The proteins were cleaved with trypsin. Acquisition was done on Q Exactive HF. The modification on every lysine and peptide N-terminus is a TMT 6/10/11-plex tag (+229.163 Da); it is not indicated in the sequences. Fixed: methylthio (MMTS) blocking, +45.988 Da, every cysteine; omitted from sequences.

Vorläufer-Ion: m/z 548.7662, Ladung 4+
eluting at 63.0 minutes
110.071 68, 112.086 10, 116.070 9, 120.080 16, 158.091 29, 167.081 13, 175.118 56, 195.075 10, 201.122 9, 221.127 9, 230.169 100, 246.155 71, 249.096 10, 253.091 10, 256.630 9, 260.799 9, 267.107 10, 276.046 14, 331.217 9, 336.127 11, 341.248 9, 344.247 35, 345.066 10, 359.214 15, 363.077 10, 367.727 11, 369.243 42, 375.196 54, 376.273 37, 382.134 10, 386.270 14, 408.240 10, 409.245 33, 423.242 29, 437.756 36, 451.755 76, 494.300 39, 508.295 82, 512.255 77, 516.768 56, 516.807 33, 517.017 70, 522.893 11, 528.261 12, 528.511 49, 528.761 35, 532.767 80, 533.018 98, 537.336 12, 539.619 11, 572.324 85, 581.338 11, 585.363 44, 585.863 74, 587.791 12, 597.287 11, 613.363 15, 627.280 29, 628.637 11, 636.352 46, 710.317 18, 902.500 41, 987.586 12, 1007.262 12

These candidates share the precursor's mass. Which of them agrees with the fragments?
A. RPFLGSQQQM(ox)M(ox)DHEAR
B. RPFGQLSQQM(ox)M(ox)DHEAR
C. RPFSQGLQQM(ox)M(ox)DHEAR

Answer: C (RPFSQGLQQM(ox)M(ox)DHEAR). Looking at matched b and y ions, we get 10 for A, 11 for B and 14 for C.

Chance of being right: 0.99
Matched peaks: 175.118 (y1 +R) | 246.155 (y2 +A) | 375.196 (y3 +E) | 512.255 (y4 +H) | 256.630 (y4(2+)) | 627.280 (y5 +D) | 386.270 (b1 +R) | 359.214 (b4(2+) +PFS) | 423.242 (b5(2+) +Q) | 902.500 (b6 +G) | 451.755 (b6(2+)) | 508.295 (b7(2+) +L) | 572.324 (b8(2+) +Q) | 636.352 (b9(2+) +Q) | 158.091 (y1-NH3) | 710.317 (y6-CH4SO) | 613.363 (b3-NH3) | 532.767 (parent-CH4SO(4+)) | 249.096 (int HE-H2O) | 253.091 (int DH) | 267.107 (int HE) | 382.134 (int DHE) | 110.071 (H immonium) | 112.086 (R-NH3 immonium) | 120.080 (F immonium) | 230.169 (whole tag) | 533.018 (parent-CH4SO(4+) M+1)